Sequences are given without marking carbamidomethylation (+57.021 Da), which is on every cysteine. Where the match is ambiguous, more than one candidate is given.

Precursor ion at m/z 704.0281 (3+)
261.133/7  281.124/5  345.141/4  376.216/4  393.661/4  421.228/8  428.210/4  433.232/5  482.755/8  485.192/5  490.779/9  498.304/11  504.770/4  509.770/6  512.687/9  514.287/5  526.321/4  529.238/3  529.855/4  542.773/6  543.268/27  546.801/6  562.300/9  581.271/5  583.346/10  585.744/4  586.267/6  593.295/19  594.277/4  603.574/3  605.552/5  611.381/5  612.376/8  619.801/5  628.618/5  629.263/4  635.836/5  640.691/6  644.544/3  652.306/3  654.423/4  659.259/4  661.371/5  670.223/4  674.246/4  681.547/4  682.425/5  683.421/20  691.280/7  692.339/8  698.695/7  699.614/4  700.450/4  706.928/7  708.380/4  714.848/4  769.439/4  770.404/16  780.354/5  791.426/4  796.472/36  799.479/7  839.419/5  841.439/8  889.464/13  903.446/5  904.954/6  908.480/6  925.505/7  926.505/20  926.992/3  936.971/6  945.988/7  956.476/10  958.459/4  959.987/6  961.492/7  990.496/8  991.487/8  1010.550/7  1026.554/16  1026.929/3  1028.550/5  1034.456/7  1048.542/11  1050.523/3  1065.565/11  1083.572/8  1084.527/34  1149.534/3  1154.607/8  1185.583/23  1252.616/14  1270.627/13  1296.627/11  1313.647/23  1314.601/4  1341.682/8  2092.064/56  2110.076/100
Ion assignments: y4 at 376.22, y5 +G at 433.23, y8 +ISH at 770.40, y9 +A at 841.44, y9 2+ at 421.23, y10 +D at 956.48, y12 +GA at 1084.53, y12 2+ at 542.77, y13 +T at 1185.58, y13 2+ at 593.30, y14 +E at 1314.60, y15 2+ +N at 714.85, b4 at 498.30, b5 +I at 611.38, b6 +A at 682.43, b7 +N at 796.47, b8 +E at 925.51, b9 +T at 1026.55, b10 +G at 1083.57, b11 +A at 1154.61, b16 2+ at 839.42, b18 2+ +GA at 903.45, y14-H2O at 1296.63, b8-NH3 at 908.48, b9-H2O 2+ at 504.77, b10-H2O at 1065.57, b12-NH3 at 1252.62, a6 at 654.42, precursor at 2110.08, int. NET at 345.14, int. EIAN at 428.21
Leading candidate: RLVEIANETGADAISHGATGK, 0.99
Modifications: none; Monoisotopic mass: 2109.0814 Da; Error: -9.0 ppm; Share of listed intensity explained: 44%; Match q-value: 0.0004; Order not fixed by the main ion series: R1-E4, I14-H16, T19-K21

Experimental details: Peptides were generated by digestion with trypsin. The instrument used was timsTOF Pro.